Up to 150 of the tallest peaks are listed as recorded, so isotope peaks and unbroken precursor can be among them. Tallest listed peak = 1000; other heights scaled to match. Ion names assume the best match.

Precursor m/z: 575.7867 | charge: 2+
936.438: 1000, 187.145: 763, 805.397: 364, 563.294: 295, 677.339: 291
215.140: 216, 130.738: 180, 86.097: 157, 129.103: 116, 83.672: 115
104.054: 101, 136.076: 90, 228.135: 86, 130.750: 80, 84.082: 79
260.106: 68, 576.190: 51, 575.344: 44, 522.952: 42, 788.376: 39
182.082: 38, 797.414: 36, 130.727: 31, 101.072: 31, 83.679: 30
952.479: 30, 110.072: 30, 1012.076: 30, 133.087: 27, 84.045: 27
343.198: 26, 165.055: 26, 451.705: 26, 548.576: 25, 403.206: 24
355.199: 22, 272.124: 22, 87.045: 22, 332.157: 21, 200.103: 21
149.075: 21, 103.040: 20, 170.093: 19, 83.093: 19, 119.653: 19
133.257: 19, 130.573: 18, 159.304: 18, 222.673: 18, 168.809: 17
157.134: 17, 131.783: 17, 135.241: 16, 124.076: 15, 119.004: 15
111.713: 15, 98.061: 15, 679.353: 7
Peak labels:
182.082 → y1
563.294 → y4
677.339 → y5
805.397 → y6
403.206 → y6²⁺
936.438 → y7
215.140 → b2
788.376 → y6-NH3
187.145 → a2
260.106 → int MQ
84.045 → Imm-Q-NH3
86.097 → Imm-L/I
101.072 → Imm-Q
104.054 → Imm-M
136.076 → Imm-Y
Call: TIMQNPRQY
Estimated confidence: very strong, 99%
Modifications: none | Calculated monoisotopic mass: 1149.5601 Da | Share of listed intensity explained: 70% | Backbone bonds with an ion: 5 of 8 | Protein: Small ribosomal subunit protein uS13 (RPS18, P62269) | Location: 69-77 | Species: Homo sapiens

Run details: This one is from Homo sapiens. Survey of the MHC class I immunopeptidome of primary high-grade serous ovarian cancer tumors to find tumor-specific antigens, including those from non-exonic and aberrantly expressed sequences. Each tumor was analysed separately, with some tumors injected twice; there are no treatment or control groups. Sample details: material: ovarian tumor tissue; clinical group: high-grade serous ovarian carcinoma; extract: MHC class I immunoprecipitated peptides (W6/32). The peptides went into the measurement without being digested by a protease. Data were collected on Q Exactive HF.